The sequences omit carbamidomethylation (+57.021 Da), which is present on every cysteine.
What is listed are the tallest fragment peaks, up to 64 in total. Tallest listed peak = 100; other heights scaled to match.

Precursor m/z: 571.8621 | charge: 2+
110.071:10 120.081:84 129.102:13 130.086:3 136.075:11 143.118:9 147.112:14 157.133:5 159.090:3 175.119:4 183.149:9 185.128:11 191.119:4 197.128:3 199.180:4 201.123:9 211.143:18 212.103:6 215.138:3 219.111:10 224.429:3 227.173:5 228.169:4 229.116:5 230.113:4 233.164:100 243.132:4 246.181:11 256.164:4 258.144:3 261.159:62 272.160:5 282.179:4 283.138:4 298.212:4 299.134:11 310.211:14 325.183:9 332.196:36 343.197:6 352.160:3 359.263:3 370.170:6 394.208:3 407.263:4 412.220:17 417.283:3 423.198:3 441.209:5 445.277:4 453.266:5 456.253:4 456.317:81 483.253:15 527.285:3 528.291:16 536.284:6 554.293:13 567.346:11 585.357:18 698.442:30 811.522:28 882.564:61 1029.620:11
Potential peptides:
* IFALLEPLVK (prob. 99%)
Mass error: -1.3 ppm; Explained intensity: 75%; Bond coverage: 8 of 9; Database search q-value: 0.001; Protein match: Uncharacterized protein (DDB_G0288477, Q54IW4); Residues: 471-480; Protein's organism: Dictyostelium discoideum; Observed mass: 1141.710 Da
What each peak is: 233.164 a2; 120.081 imm F; 456.317 y4; 261.159 b2; 882.564 y8; 332.196 b3; 698.442 y6; 811.522 y7; 585.357 y5; 211.143 internal-PL; 147.112 y1; 310.211 internal-PLV; 129.102 y1-H2O; 567.346 y5-H2O; 185.128 internal-AL; 246.181 y2; 219.111 internal-FA; 183.149 internal-PL-CO; 453.266 internal-LLEP; 157.133 internal-AL-CO; 227.173 internal-LL; 199.180 internal-LL-CO; 445.277 b4; 298.212 internal-ALL; 228.169 y2-H2O; 243.132 internal-LE; 191.119 internal-FA-CO; 215.138 internal-LE-CO; 359.263 y3; 130.086 y1-NH3; 417.283 a4

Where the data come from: The study covers Dictyostelium discoideum and Salmonella enterica subsp. enterica serovar Typhimurium str. 14028S. Experimental condition: fraction: gel slice 6. Peptides were generated by digestion with trypsin. Data were collected with HCD fragmentation on Q Exactive.